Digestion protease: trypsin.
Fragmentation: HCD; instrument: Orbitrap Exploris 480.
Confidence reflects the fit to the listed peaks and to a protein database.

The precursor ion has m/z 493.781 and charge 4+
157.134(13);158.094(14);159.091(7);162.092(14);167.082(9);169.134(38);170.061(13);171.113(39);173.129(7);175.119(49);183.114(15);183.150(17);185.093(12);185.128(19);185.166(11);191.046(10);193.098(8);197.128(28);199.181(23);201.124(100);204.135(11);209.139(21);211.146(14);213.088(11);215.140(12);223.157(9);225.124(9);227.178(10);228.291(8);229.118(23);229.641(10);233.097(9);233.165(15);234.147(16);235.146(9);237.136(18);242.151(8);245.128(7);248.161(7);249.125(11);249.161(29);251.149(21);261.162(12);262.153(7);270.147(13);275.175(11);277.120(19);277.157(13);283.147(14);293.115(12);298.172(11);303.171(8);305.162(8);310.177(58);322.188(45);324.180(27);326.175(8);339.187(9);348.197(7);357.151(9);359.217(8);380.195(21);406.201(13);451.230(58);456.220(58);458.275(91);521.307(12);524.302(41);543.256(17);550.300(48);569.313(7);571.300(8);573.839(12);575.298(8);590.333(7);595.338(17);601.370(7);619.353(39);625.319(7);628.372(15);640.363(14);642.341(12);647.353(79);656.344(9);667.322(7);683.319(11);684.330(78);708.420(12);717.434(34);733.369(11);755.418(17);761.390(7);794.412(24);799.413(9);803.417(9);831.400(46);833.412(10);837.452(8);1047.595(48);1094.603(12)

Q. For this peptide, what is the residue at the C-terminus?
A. R, that is, arginine.

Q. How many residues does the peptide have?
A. Residue count: 17.

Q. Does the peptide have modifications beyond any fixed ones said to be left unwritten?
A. Modifications to report: none.

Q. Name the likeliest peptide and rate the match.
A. AVLYELHVPLELHPVSR [99%]

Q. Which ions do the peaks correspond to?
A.
175.119 y1+
262.153 y2+
458.275 y4+
229.641 y4++
595.338 y5+
298.172 y5++
708.420 y6+
837.452 y7+
1047.595 y9+
524.302 y9++
573.839 y10++
171.113 b2+
158.094 y1-NH3+
245.128 y2-NH3+

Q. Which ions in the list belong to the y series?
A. y1, y2, y4, y5, y6, y7, y9 and y10.

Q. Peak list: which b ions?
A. b2.